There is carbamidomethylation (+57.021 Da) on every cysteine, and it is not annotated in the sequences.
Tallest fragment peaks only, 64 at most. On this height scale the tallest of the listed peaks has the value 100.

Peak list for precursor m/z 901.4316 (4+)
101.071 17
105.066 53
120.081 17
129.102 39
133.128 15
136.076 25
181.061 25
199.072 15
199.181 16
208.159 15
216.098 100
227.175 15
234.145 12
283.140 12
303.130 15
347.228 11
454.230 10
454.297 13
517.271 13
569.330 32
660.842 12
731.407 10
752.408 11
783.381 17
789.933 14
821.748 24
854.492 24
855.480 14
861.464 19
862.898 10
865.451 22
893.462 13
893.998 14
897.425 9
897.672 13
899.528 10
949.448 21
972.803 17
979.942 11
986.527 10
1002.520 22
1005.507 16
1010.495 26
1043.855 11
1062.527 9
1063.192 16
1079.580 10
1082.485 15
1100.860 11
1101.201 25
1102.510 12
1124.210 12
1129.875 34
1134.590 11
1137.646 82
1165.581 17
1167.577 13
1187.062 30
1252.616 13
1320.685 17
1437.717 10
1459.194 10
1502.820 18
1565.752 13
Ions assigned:
234.145: y2 +SK
347.228: y3 +L
1005.507: y9
862.898: y16++
979.942: y18++ +SF
1187.062: y22++
972.803: y27+++
1010.495: y28+++ +L
1062.527: y30+++ +GV
1100.860: y31+++ +N[+0.9840]
1129.875: y32+++ +S
216.098: b2 +SQ
303.130: b3 +S
1102.510: b11
129.102: y1-H2O
199.072: b2-NH3
101.071: immonium Q
120.081: immonium F
1101.201: y31+++ M+1
Assignment: SQSN[+0.9840]GVLATENKPLGFSFGCSSAQEAQKDTDLSK
Probability: 60%
Could also be: SQSNGVLATEN[+0.9840]KPLGFSFGCSSAQEAQKDTDLSK, probability 25%
The peaks do not settle the modification site.
Protein match: Lysine-specific demethylase 3B (KDM3B, Q7LBC6)
Location: 490-523
Protein's organism: Homo sapiens
Precursor neutral mass: 3601.697 Da

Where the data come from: The sample material stems from Homo sapiens. Sample conditions: extract: whole proteome; method: triplex SILAC (light/medium/heavy), basic reversed-phase fractionation, Q Exactive; silac mix: light DMSO, medium lenalidomide 1 uM, heavy lenalidomide 10 uM; fraction: 07. Proteins were subjected to digestion with trypsin. MS/MS fragmentation: HCD.